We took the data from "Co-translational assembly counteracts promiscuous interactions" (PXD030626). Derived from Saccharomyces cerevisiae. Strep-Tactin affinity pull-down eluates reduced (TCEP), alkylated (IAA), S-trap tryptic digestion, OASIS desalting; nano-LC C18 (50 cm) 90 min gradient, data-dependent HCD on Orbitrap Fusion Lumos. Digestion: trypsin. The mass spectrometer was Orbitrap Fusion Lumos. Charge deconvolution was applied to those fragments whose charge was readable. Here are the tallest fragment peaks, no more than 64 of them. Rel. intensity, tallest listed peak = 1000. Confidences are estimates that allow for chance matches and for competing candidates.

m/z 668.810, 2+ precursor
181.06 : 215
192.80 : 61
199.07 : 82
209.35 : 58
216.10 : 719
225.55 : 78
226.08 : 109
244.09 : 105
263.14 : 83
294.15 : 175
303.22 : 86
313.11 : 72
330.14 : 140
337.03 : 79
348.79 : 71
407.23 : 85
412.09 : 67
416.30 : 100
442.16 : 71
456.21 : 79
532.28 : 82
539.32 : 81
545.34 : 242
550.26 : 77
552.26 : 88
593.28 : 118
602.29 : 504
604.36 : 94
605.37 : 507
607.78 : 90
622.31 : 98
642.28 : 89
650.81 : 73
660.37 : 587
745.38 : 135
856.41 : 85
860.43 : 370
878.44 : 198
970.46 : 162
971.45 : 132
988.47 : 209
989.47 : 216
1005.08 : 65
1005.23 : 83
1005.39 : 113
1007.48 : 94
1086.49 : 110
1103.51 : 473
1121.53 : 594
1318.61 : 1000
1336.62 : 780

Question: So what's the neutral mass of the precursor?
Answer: The value is 1335.605 Da, the product of (m/z − 1.00728) and 2.

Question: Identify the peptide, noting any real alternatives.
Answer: {"SQNEW[Dioxidation]DELRK": 0.90}

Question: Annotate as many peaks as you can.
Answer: 303.22 = y2, 416.30 = y3, 545.34 = y4, 660.37 = y5, 878.44 = y6, 1007.48 = y7, 1121.53 = y8, 216.10 = b2, 330.14 = b3, 860.43 = y6-H2O, 989.47 = y7-H2O, 1103.51 = y8-H2O, 552.26 = y8-H2O++, 199.07 = b2-NH3, 313.11 = b3-NH3, 442.16 = b4-NH3, 1336.62 = precursor, 226.08 = internal-NE-H2O, 244.09 = internal-NE

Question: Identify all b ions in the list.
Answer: b2 and b3.

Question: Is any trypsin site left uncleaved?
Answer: 1, after R9.

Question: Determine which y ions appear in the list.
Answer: y2, y3, y4, y5, y6, y7 and y8.